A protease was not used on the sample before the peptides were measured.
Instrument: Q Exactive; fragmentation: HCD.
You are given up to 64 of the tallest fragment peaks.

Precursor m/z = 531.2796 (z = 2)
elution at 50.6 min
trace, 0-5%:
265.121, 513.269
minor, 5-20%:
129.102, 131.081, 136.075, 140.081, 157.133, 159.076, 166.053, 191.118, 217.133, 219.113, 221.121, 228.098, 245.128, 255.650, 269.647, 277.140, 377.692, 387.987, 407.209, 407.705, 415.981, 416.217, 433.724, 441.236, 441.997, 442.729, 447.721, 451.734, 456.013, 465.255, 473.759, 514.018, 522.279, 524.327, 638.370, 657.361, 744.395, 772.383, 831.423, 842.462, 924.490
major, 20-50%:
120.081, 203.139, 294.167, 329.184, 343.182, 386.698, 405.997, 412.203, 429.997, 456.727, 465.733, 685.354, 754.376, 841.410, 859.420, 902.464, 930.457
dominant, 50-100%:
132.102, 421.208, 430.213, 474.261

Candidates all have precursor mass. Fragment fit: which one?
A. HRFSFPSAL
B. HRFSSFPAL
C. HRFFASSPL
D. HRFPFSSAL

HRFPFSSAL, option D. Number of matched b and y ions: 11 for A, 9 for B, 7 for C and 14 for D.

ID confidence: 99%
Ion assignments: 132.102 -> y1, 203.139 -> y2, 924.490 -> y8, 294.167 -> b2, 441.236 -> b3, 269.647 -> b4 2+, 685.354 -> b5, 343.182 -> b5 2+, 772.383 -> b6, 386.698 -> b6 2+, 859.420 -> b7, 430.213 -> b7 2+, 930.457 -> b8, 465.733 -> b8 2+, 277.140 -> b2-NH3, 754.376 -> b6-H2O, 377.692 -> b6-H2O 2+, 841.410 -> b7-H2O, 421.208 -> b7-H2O 2+, 456.727 -> b8-H2O 2+, 657.361 -> a5, 744.395 -> a6, 831.423 -> a7, 902.464 -> a8, 522.279 -> prec-H2O 2+, 131.081 -> internal SA-CO, 159.076 -> internal SA, 217.133 -> internal FP-CO, 245.128 -> internal FP, 120.081 -> immonium F